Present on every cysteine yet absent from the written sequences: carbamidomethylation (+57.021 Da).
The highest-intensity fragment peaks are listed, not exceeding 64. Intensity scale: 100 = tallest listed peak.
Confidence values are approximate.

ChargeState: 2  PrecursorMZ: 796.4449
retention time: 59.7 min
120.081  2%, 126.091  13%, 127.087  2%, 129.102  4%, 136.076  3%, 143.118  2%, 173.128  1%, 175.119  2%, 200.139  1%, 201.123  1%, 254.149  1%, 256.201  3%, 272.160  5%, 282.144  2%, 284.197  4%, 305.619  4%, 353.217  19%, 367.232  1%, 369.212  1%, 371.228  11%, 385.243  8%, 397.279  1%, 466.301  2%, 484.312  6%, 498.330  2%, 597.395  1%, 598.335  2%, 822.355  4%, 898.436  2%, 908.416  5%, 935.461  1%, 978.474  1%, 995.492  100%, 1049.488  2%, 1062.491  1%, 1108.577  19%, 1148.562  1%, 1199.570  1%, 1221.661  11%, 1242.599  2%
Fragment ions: y1 175.119, y4 598.335, y7 898.436, y8 995.492, y9 1108.577, y10 1221.661, b2 201.123, b3 371.228, b4 484.312, b5 597.395, y8-NH3 978.474, b3-H2O 353.217, b4-H2O 466.301, b7-H2O++ 367.232, a2 173.128, int. TK[+42.0106]-H2O 254.149, int. K[+42.0106]L-CO 256.201, int. TK[+42.0106] 272.160, int. K[+42.0106]L 284.197, int. TK[+42.0106]L 385.243, int. K[+42.0106]LL 397.279, int. TK[+42.0106]LL 498.330, imm F 120.081, imm K(ac)-NH3 126.091, imm Y 136.076, imm K(ac) 143.118
Rank 1: VTK[+42.0106]LLPGNEYIFR (0.99)
Mods: acetylation on K3
Molecular formula: C75H118N18O20
Monoisotopic mass: 1590.8770 Da
Precursor error: -1.1 ppm
Share of listed intensity explained: 88%
Source protein: Titin (Ttn, A2ASS6)

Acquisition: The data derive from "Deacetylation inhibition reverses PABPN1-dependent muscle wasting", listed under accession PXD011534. Sampled organism(s): Mus musculus. Recorded for this sample: genotype: PABPN1 knockdown (shRNA); extract: acetyl-lysine peptide enrichment. The digest was prepared with trypsin. MS instrument: Q Exactive.